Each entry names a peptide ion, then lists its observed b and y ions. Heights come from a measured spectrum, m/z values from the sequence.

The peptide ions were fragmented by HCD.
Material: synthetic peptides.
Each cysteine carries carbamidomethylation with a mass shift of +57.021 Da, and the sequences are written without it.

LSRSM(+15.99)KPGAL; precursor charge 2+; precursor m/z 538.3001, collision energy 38
357.213 = 999 [y4];
719.376 = 504 [y7];
719.387 = 504 [b6];
481.758 = 379 [y9^2];
132.102 = 226 [y1];
472.753 = 172 [b9^2];
591.292 = 164 [b5];
203.139 = 153 [y2];
485.308 = 136 [y5];
201.123 = 112 [b2];
444.257 = 72 [b4];
408.723 = 60 [b7^2];
360.191 = 54 [y7^2];
360.197 = 54 [b6^2]

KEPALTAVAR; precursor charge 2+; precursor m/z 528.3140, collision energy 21
798.483 = 999 [y8];
399.745 = 342 [y8^2];
927.526 = 197 [y9];
258.145 = 138 [b2];
464.267 = 110 [y9^2];
517.309 = 93 [y5];
630.393 = 33 [y6];
416.262 = 33 [y4];
701.430 = 26 [y7];
539.319 = 26 [b5];
246.156 = 18 [y2];
345.224 = 14 [y3];
426.235 = 14 [b4];
175.119 = 5 [y1]

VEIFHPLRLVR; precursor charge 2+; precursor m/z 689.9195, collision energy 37
175.119 = 999 [y1];
229.118 = 773 [b2];
575.864 = 414 [y9^2];
342.202 = 309 [b3];
753.509 = 244 [y6];
445.788 = 187 [y7^2];
626.330 = 167 [b5];
519.322 = 148 [y8^2];
1204.720 = 90 [b10];
890.568 = 85 [y7]

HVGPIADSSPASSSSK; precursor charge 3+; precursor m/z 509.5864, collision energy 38
663.331 = 999 [y7];
504.293 = 809 [b5];
237.135 = 501 [b2];
332.169 = 490 [y7^2];
566.278 = 456 [y6];
495.241 = 455 [y5];
147.113 = 409 [y1];
690.357 = 277 [b7];
575.330 = 266 [b6];
294.156 = 224 [b3];
234.145 = 180 [y2];
391.209 = 173 [b4];
750.363 = 171 [y8];
321.177 = 156 [y3];
408.209 = 155 [y4];
837.395 = 98 [y9];
288.169 = 79 [b6^2];
777.389 = 70 [b8];
864.421 = 52 [b9];
695.346 = 41 [y15^2]

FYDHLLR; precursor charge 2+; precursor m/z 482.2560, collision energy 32
653.373 = 999 [y5];
538.346 = 690 [y4];
408.722 = 429 [y6^2];
816.436 = 392 [y6];
269.677 = 335 [y4^2];
327.190 = 290 [y5^2];
401.287 = 272 [y3];
175.119 = 231 [y1];
288.203 = 156 [y2];
311.139 = 70 [b2];
563.225 = 36 [b4];
676.309 = 35 [b5];
426.166 = 34 [b3];
789.393 = 10 [b6]

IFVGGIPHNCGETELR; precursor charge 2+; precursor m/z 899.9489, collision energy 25
1212.543 = 999 [y10];
606.775 = 439 [y10^2];
769.873 = 197 [y14^2];
474.271 = 197 [b5];
587.355 = 175 [b6];
720.338 = 144 [y13^2];
261.160 = 99 [b2];
1439.670 = 77 [y13];
978.431 = 71 [y8];
843.407 = 65 [y15^2];
175.119 = 62 [y1];
864.388 = 57 [y7];
1115.490 = 51 [y9];
288.203 = 49 [y2];
518.293 = 41 [y4];
1538.738 = 39 [y14];
663.317 = 36 [y11^2];
558.249 = 36 [y9^2];
821.467 = 35 [b8];
691.828 = 29 [y12^2];
691.830 = 29 [b13^2];
1511.695 = 29 [b14];
704.357 = 25 [y6];
1382.648 = 16 [y12];
1382.652 = 16 [b13];
360.228 = 14 [b3];
1325.627 = 12 [y11];
935.510 = 12 [b9];
1624.779 = 9 [b15]

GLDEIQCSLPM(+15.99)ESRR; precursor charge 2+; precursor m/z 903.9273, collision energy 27
761.361 = 999 [y12^2];
696.840 = 199 [y11^2];
175.119 = 184 [y1];
418.252 = 171 [y3];
415.182 = 139 [b4];
1632.736 = 89 [b14];
791.383 = 89 [y6];
1016.472 = 80 [b9];
656.325 = 55 [b6];
818.875 = 52 [y13^2];
528.266 = 52 [b5];
1389.603 = 50 [b12];
547.295 = 42 [y4];
640.298 = 39 [y10^2];
816.356 = 37 [b7];
1151.530 = 36 [y9];
576.268 = 36 [y9^2]